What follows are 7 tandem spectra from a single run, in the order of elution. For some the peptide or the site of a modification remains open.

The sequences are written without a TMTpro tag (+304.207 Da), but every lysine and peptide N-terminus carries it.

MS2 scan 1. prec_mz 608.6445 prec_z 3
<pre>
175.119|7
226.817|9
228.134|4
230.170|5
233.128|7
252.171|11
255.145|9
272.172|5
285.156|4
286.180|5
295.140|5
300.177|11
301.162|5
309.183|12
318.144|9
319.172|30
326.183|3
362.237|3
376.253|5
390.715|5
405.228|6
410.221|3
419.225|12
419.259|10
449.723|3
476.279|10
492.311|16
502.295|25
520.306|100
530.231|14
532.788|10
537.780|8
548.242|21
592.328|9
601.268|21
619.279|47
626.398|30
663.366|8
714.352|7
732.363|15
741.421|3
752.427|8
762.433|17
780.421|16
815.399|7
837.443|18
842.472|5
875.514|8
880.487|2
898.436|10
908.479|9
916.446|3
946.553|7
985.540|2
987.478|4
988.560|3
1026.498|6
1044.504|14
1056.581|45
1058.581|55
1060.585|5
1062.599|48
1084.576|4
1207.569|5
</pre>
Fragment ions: 175.12 [y1+], 319.17 [y3+], 548.24 [y6+], 619.28 [y7+], 732.36 [y8+], 815.40 [y9+], 916.45 [y10+], 987.48 [y11+], 1044.50 [y12+], 1207.57 [y13+], 362.24 [b1+], 419.26 [b2+], 520.31 [b3+], 780.42 [b5+], 837.44 [b6+], 908.48 [b7+], 301.16 [y3-H2O+], 530.23 [y6-H2O+], 601.27 [y7-H2O+], 714.35 [y8-H2O+], 898.44 [y10-H2O+], 449.72 [y10-H2O++], 1026.50 [y12-H2O+], 502.30 [b3-H2O+], 492.31 [a3+], 752.43 [a5+], 880.49 [a7+], 318.14 [internal-PYG]
Proposed peptide: GGTPYGATT[-18.0106]IAGGDGSR, 75%; GGTPYGAT[-18.0106]TIAGGDGSR, 15%
Too few site-determining ions to place the modification firmly.

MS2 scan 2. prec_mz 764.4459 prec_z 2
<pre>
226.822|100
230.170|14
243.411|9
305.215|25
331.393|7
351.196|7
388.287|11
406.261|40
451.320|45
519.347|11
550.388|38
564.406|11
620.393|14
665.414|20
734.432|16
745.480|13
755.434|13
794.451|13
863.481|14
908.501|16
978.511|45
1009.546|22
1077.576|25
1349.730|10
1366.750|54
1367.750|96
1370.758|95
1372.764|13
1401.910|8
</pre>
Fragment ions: 451.32 [y1+], 550.39 [y2+], 665.41 [y3+], 794.45 [y4+], 908.50 [y5+], 1009.55 [y6+], 406.26 [b1+], 519.35 [b2+], 620.39 [b3+], 734.43 [b4+], 863.48 [b5+], 978.51 [b6+], 1077.58 [b7+], 755.43 [p-H2O++], 305.22 [intact tag]
Proposed peptide: TITNEDVK, 99%
Molecular formula: C54[13C]14H116N12[15N]4O22 | Precursor error: -1.9 ppm | Share of listed intensity explained: 44% | Backbone bonds with an ion: 7 of 7 | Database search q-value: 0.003 | Residues the ladder does not order: none

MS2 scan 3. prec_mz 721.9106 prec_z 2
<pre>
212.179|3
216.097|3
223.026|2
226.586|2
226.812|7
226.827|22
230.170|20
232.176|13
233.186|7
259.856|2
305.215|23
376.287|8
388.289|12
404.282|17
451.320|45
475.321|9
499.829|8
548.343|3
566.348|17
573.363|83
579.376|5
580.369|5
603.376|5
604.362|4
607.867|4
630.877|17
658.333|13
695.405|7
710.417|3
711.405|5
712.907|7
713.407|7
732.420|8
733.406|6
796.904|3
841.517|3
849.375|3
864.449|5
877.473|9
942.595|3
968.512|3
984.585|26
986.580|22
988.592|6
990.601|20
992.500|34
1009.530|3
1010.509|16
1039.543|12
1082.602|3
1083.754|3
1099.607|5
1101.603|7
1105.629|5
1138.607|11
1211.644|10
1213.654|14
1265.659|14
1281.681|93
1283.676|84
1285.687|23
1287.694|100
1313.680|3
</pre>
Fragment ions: 451.32 [y1+], 579.38 [y2+], 710.42 [y3+], 968.51 [y5+], 1039.54 [y6+], 404.28 [b1+], 475.32 [b2+], 604.36 [b3+], 733.41 [b4+], 864.45 [b5+], 992.50 [b6+], 376.29 [a1+], 712.91 [p-H2O++], 305.22 [intact tag], 713.41 [p-H2O++ M+1]
Proposed peptide: VAQ[+0.9840]EMQK, 60%; VAQEMQ[+0.9840]K, 20%
Too few site-determining ions to place the modification firmly.

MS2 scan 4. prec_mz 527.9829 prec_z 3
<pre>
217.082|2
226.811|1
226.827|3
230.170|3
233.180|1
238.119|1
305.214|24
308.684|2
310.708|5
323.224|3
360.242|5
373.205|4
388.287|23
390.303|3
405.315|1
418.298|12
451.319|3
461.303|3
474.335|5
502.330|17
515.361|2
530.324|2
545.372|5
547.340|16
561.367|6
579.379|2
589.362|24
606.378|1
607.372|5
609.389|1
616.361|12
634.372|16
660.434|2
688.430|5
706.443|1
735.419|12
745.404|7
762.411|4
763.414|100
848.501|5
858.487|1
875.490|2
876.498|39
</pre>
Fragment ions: 451.32 [y1+], 607.37 [y3+], 706.44 [y4+], 418.30 [b1+], 547.34 [b2+], 634.37 [b3+], 763.41 [b4+], 876.50 [b5+], 502.33 [y2-H2O+], 589.36 [y3-H2O+], 688.43 [y4-H2O+], 616.36 [b3-H2O+], 745.40 [b4-H2O+], 858.49 [b5-H2O+], 390.30 [a1+], 606.38 [a3+], 735.42 [a4+], 848.50 [a5+], 217.08 [internal-ES], 305.21 [intact tag]
Proposed peptide: IESELVSS[-18.0106]K, 70%; IESELVS[-18.0106]SK, 20%
Too few site-determining ions to place the modification firmly.

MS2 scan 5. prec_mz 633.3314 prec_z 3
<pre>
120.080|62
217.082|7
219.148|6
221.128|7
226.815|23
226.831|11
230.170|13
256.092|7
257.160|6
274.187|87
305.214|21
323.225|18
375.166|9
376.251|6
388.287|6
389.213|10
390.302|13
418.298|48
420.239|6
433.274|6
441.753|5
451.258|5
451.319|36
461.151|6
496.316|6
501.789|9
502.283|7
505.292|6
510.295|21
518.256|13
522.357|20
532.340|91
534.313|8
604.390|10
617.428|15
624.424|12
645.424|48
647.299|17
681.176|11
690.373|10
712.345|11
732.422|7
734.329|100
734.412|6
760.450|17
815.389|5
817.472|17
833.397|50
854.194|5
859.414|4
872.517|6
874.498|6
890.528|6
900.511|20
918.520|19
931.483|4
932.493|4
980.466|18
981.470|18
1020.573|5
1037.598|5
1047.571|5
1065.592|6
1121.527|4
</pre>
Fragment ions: 274.19 [y2+], 389.21 [y3+], 518.26 [y4+], 647.30 [y5+], 418.30 [b1+], 532.34 [b2+], 645.42 [b3+], 760.45 [b4+], 817.47 [b5+], 257.16 [y2-NH3+], 390.30 [a1+], 617.43 [a3+], 120.08 [immonium F], 305.21 [intact tag]
Proposed peptide: INLN[+0.9840]GSFVTEEDVR, 90%
Molecular formula: C76[13C]7H133N19[15N]2O29 | Precursor error: -1.6 ppm | Share of listed intensity explained: 43% | Backbone bonds with an ion: 9 of 13 | Residues the ladder does not order: S6-T9, V13-R14

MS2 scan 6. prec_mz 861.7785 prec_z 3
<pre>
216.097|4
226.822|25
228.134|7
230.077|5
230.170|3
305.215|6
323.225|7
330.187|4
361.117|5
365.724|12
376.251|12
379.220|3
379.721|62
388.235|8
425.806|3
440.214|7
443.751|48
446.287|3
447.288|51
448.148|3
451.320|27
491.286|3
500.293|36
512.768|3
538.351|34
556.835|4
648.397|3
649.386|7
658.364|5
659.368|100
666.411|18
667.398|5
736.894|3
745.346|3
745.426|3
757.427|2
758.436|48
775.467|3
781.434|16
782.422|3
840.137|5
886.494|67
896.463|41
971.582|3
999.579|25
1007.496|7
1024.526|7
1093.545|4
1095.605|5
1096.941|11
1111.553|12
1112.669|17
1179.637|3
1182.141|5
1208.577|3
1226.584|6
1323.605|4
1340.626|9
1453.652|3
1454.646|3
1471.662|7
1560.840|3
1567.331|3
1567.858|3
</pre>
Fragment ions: 451.32 [y1+], 538.35 [y2+], 666.41 [y3+], 781.43 [y4+], 896.46 [y5+], 1024.53 [y6+], 512.77 [y6++], 1111.55 [y7+], 1226.58 [y8+], 1340.63 [y9+], 1471.66 [y10+], 376.25 [b1+], 447.29 [b2+], 659.37 [b4+], 758.44 [b5+], 886.49 [b6+], 999.58 [b7+], 1112.67 [b8+], 648.40 [y3-H2O+], 649.39 [y3-NH3+], 1007.50 [y6-NH3+], 1093.55 [y7-H2O+], 1208.58 [y8-H2O+], 1323.61 [y9-NH3+], 1453.65 [y10-H2O+], 1454.65 [y10-NH3+], 971.58 [a7+], 216.10 [internal-SQ], 228.13 [internal-VQ], 230.08 [internal-ND], 361.12 [internal-MND], 440.21 [internal-PDVQ], 448.15 [internal-MNDS], 305.22 [intact tag]
Proposed peptide: AAPDVQLLMNDSQN[+0.9840]DQSK, 98%
Molecular formula: C96[13C]14H181N25[15N]4O39S | Precursor error: -0.3 ppm | Share of listed intensity explained: 67% | Backbone bonds with an ion: 16 of 17 | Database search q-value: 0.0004 | Residues the ladder does not order: P3-D4

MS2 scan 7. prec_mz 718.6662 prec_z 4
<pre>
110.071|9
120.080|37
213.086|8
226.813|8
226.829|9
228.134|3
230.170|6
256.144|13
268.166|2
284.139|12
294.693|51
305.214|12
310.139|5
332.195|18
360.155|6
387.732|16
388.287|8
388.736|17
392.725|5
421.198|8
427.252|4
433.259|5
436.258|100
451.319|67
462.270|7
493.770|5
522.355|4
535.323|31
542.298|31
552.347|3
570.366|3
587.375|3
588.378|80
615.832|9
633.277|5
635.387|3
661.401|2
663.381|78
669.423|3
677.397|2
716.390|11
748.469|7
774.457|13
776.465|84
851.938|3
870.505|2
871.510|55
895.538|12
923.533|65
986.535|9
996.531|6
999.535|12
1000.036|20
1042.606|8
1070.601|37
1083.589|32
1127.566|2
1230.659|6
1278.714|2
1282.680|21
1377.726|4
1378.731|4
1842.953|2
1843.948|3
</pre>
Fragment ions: none
Proposed peptide: no peptide assigned

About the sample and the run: The proteins underwent trypsin digestion. The spectra were recorded on Orbitrap Fusion Lumos.